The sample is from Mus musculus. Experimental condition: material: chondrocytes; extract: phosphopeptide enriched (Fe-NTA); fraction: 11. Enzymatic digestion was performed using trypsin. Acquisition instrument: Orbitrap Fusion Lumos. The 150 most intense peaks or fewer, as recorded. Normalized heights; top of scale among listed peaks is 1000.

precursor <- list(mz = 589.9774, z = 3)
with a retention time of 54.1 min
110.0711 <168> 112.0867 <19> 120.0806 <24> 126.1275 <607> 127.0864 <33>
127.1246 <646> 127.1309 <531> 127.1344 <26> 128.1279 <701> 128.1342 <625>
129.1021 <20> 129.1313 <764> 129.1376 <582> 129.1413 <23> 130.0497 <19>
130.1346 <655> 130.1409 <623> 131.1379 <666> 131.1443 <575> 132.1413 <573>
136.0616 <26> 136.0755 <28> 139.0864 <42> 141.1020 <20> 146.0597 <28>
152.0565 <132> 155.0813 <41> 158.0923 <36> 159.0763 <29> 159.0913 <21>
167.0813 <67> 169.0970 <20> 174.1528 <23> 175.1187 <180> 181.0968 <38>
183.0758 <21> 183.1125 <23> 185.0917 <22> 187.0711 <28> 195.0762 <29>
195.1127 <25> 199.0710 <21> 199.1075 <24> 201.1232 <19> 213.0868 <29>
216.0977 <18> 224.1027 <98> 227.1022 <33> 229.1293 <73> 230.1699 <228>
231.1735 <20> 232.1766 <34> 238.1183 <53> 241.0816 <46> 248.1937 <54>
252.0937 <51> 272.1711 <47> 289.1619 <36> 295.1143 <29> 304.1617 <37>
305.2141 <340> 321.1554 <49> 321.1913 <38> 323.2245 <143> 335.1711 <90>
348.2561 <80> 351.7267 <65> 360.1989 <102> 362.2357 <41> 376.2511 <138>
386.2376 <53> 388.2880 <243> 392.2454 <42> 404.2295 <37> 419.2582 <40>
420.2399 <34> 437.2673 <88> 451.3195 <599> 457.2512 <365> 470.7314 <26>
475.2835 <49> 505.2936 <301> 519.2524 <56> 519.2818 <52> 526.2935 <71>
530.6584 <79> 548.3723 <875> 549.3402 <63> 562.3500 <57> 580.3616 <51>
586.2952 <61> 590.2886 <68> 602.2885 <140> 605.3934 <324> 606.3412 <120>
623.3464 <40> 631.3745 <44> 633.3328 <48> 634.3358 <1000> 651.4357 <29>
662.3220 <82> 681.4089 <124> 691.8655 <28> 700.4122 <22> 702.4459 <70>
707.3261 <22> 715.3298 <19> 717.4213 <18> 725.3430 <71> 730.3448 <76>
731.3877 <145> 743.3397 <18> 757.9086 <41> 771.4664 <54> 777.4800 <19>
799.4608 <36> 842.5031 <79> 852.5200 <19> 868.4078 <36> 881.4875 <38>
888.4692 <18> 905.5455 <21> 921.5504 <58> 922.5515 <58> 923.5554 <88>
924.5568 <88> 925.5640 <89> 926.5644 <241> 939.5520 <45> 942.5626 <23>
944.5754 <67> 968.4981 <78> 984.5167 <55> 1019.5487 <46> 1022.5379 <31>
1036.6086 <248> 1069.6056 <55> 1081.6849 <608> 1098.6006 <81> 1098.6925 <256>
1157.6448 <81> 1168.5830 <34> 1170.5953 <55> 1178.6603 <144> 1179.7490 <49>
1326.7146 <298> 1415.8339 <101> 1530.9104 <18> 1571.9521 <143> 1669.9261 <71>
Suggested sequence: [TMTpro]-AEEPPAS[Phospho]PGPK[TMTpro] (prob. 0.99)
Calculated mass: 1766.9101 Da; Precursor error: +0.1 ppm; Share of listed intensity explained: 61%; Bonds covered: 8 of 10; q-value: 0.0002; Protein: DDB1- and CUL4-associated factor 5 (Dcaf5, Q80T85); Position in protein: 793-803; Precursor neutral mass: 1766.910 Da
Explained peaks: 126.1275 tag reporter, 127.1246 tag reporter, 127.1309 tag reporter, 127.1344 tag reporter, 128.1279 tag reporter, 128.1342 tag reporter, 129.1313 tag reporter, 129.1376 tag reporter, 129.1413 tag reporter, 130.1346 tag reporter, 130.1409 tag reporter, 131.1379 tag reporter, 131.1443 tag reporter, 132.1413 tag reporter, 305.2141 cleaved tag, 348.2561 a1, 351.7267 y4++, 376.2511 b1, 386.2376 y5-H3PO4++, 451.3195 y1, 505.2936 b2, 548.3723 y2, 605.3934 y3, 606.3412 a3, 634.3358 b3, 702.4459 y4, 731.3877 b4, 771.4664 y5-H3PO4, 842.5031 y6-H3PO4, 939.5520 y7-H3PO4, 968.4981 b7-H3PO4, 1036.6086 y8-H3PO4